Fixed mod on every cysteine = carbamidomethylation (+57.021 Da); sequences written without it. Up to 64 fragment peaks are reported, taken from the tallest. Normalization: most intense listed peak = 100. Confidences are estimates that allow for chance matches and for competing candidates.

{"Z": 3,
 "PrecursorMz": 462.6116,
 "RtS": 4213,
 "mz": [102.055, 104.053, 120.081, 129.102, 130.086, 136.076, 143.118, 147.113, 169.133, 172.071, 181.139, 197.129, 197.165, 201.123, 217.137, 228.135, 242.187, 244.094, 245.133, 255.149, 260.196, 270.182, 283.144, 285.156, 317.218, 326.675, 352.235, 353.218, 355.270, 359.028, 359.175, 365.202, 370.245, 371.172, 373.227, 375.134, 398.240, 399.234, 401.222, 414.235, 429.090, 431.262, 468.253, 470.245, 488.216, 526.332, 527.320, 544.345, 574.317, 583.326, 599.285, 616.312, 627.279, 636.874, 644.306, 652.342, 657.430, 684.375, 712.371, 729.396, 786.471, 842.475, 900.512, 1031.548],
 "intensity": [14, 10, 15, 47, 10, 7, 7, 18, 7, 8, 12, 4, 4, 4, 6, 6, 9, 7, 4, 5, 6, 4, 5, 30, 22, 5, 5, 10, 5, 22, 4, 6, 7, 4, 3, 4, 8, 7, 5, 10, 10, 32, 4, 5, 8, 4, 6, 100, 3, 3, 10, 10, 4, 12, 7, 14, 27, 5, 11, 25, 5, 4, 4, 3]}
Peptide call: IKLMNEILNGIK
Estimated confidence: firm, 99%
Other possibilities: none close
Calculated monoisotopic mass: 1384.8112 Da
Mass error: +1.3 ppm
Share of listed intensity explained: 70%
Species: Homo sapiens
Fragment annotation: {"147.113": "y1", "260.196": "y2", "317.218": "y3", "431.262": "y4", "544.345": "y5", "657.430": "y6", "786.471": "y7", "900.512": "y8", "1031.548": "y9", "636.874": "y11++", "242.187": "b2", "355.270": "b3", "729.396": "b6", "365.202": "b6++", "842.475": "b7", "129.102": "y1-H2O", "130.086": "y1-NH3", "414.235": "y4-NH3", "527.320": "y5-NH3", "169.133": "b3-H2O++", "583.326": "b5-NH3", "712.371": "b6-NH3", "172.071": "int. NG", "217.137": "int. LM-CO", "228.135": "int. LN", "244.094": "int. NE", "245.133": "int. LM", "285.156": "int. LNG", "359.175": "int. LMN", "373.227": "int. KLM", "375.134": "int. MNE", "398.240": "int. ILNG", "488.216": "int. LMNE", "102.055": "immonium E", "104.053": "immonium M"}

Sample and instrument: organism=Homo sapiens. Sample conditions: extract: whole proteome; method: triplex SILAC (light/medium/heavy), basic reversed-phase fractionation, Q Exactive; silac mix: light DMSO, medium lenalidomide 1 uM, heavy lenalidomide 10 uM; fraction: 05. Enzyme used for proteolysis: trypsin. Fragmentation used: HCD.